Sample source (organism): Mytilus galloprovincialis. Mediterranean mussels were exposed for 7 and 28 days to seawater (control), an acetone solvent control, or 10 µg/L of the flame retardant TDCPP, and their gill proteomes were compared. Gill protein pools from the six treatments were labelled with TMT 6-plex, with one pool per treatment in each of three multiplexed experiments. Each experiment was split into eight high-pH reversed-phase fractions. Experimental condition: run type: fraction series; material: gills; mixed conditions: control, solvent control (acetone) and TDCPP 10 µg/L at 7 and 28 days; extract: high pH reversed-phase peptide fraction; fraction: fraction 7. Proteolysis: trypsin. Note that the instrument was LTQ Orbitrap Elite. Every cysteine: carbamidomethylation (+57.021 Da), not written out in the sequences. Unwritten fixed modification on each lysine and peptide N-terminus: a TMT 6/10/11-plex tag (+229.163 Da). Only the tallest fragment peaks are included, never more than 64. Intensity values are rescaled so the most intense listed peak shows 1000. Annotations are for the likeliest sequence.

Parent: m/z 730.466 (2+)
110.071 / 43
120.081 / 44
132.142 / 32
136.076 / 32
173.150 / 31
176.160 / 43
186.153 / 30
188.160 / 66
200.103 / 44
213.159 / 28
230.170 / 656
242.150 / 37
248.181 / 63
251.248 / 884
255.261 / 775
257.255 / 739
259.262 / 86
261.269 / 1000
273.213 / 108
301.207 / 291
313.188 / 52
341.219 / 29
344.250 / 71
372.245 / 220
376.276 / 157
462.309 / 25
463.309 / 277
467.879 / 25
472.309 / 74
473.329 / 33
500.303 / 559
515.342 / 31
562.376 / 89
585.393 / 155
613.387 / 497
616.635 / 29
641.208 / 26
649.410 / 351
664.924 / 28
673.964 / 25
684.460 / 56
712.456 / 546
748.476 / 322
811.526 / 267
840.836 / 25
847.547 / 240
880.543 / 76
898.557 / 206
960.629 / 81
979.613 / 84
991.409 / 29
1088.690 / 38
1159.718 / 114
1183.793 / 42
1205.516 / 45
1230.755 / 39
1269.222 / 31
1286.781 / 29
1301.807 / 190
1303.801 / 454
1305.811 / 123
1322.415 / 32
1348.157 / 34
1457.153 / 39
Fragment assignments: 200.103 is AQ internal | 213.159 is LV internal | 230.170 is tag ion | 242.150 is QL internal | 273.213 is a_1 | 301.207 is b_1 | 313.188 is AQL internal | 341.219 is QLV internal | 344.250 is a_2 | 372.245 is b_2 | 376.276 is y_1 | 463.309 is y_2 | 472.309 is a_3 | 500.303 is b_3 | 562.376 is y_3 | 585.393 is a_4 | 613.387 is b_4 | 649.410 is y_4 | 684.460 is a_5 | 712.456 is b_5 | 748.476 is y_5 | 811.526 is b_6 | 847.547 is y_6 | 880.543 is b_7-H2O | 898.557 is b_7 | 960.629 is y_7 | 979.613 is b_8-H2O | 1088.690 is y_8 | 1159.718 is y_9
Best hit: AAQLVVSVSK, firm, 99%
Monoisotopic mass: 1458.9176 Da
Matched intensity: 52%
Order not fixed by the main ion series: none